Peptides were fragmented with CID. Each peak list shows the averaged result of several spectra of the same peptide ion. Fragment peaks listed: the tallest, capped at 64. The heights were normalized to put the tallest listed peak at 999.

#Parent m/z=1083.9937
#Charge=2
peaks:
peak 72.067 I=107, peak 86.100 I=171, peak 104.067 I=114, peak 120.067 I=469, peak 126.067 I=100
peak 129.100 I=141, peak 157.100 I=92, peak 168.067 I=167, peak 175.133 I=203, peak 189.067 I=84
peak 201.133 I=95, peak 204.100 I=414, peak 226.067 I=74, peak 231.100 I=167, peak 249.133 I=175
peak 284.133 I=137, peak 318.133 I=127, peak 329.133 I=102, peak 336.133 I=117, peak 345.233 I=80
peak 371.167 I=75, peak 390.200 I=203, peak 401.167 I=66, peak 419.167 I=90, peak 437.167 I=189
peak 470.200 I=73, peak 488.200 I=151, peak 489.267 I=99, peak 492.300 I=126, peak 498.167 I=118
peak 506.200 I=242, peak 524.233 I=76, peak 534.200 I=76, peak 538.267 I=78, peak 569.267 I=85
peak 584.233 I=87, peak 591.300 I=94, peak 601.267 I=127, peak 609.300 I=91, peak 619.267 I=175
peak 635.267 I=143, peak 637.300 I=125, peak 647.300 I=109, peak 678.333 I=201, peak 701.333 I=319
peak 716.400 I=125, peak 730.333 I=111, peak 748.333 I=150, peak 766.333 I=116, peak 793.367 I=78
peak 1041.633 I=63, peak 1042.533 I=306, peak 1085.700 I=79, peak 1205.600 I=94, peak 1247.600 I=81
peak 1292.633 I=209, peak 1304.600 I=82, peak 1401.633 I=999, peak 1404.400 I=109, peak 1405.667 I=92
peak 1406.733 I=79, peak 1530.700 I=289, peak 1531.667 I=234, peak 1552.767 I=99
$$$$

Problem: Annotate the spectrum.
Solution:
y3 +GIR 345.23
y4 +F 492.30
y6 +GE 678.33
y7 +D 793.37
y10 +YYQ 1247.60
y11 +G 1304.60
y12 +P 1401.63
y12²⁺ 701.33
y13 +E 1530.70
b2 +GM 189.07
b3 +F 336.13
b5 +TS 524.23
b6 +I 637.30
b7 +E 766.33
b3-H2O 318.13
b4-H2O 419.17
b5-H2O 506.20
b6-H2O 619.27
b7-H2O 748.33
a6 609.30

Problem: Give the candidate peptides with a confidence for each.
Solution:
#1 GMFTSIEPGYYQDGEFGIR (0.99)

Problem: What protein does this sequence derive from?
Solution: Xaa-Pro aminopeptidase 2 (Xpnpep2, Q99MA2), residues 549 to 567.

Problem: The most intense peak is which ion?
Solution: Identity of m/z 1401.633: y12 - the last 12 residues (PGYYQDGEFGIR), charge 1+.

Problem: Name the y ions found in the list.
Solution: y3, y4, y6, y7, y10, y11, y12 and y13.

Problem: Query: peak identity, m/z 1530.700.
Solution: It is y13 at m/z 1530.700: the last 13 residues (EPGYYQDGEFGIR), charge 1+.